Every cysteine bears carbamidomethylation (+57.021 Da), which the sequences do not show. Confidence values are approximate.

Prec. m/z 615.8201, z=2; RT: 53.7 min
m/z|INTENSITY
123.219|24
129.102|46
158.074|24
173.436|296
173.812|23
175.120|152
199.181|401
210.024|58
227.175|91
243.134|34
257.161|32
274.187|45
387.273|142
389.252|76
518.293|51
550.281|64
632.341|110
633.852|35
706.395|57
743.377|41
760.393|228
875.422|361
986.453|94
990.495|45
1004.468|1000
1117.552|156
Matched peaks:
ion	m/z
y(1) +R	175.120
y(3) +TI	389.252
y(4) +E	518.293
y(5) +N	632.341
y(6) +Q	760.393
y(7) +D	875.422
y(8) +E	1004.468
y(9) +I	1117.552
b(2) +II	227.175
y(6)-NH3	743.377
y(8)-H2O	986.453
y(9)-H2O^2+	550.281
a(2)	199.181
int IE	243.134
Proposed peptide: IIEDQNETIR (prob. 99%)
Mods: none
Formula: C51H87N15O20
Theoretical neutral mass: 1229.6252 Da
Precursor mass error: +0.4 ppm
Bonds covered: 8 of 9
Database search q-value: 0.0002
Source protein: Leucine-rich repeat and coiled-coil domain-containing protein 1 (Lrrcc1, Q69ZB0)
Protein positions: 812-821
Residues whose order the peaks leave open: T8-I9

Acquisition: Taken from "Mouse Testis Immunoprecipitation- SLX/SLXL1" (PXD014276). Sample source (organism): Mus musculus. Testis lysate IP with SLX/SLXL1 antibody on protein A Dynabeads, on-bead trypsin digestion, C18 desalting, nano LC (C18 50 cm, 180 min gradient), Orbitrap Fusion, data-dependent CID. Recorded for this sample: material: testis lysate; treatment: SLX/SLXL1 antibody immunoprecipitation. Enzyme: trypsin. Fragmentation: HCD.